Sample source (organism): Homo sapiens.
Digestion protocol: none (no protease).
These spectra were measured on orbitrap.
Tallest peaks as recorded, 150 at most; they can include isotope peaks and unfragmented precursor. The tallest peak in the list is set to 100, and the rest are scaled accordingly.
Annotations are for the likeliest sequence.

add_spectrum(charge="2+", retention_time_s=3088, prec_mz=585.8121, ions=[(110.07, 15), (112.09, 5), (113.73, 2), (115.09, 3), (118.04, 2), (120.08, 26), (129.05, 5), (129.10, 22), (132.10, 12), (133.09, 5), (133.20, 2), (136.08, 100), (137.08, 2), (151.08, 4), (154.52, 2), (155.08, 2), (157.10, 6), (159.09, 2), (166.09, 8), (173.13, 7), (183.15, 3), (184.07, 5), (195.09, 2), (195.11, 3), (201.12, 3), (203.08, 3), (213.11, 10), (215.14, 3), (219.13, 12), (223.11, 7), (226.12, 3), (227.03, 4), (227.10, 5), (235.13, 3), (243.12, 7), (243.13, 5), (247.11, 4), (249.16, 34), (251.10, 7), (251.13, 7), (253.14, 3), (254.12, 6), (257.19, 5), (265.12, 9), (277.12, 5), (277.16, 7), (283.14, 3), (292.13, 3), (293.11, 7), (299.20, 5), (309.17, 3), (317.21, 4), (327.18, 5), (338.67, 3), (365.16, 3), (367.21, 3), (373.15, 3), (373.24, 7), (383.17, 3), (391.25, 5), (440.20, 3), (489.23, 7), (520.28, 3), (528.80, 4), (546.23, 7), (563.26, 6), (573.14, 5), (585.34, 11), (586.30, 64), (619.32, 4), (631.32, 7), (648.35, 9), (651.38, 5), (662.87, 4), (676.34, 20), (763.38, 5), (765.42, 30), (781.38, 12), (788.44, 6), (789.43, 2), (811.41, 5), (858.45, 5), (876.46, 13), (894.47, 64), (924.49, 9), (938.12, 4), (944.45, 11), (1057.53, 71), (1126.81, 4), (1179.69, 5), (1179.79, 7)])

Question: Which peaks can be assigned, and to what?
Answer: y1 at 132.10 | y2 at 219.13 | y5 at 651.38 | y6 at 765.42 | y7 at 894.47 | y8 at 1057.53 | b2 at 277.16 | b5 at 676.34 | b5(2+) at 338.67 | y2-H2O at 201.12 | y7-H2O at 876.46 | a2 at 249.16 | a5 at 648.35 | int YS-CO at 223.11 | int YS at 251.10 | int YE-CO at 265.12 | int YE at 293.11 | int RIYS at 520.28 | int YENR at 563.26 | imm R-NH3 at 112.09 | imm Y at 136.08 | imm Y+i at 137.08

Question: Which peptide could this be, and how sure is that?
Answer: {"IYENRIYSL": "very strong, 99%"}

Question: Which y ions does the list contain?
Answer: y1, y2, y5, y6, y7 and y8.

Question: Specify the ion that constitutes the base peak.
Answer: The ion observed at m/z 136.08 is imm Y. It represents the immonium ion of tyrosine.

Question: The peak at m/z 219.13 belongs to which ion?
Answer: The identity of the m/z 219.13 peak is y2: the last 2 residues (SL), charge 1+.

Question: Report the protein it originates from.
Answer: Ubiquitin-conjugating enzyme E2 variant 1 (UBE2V1, Q13404), residues 59 to 67.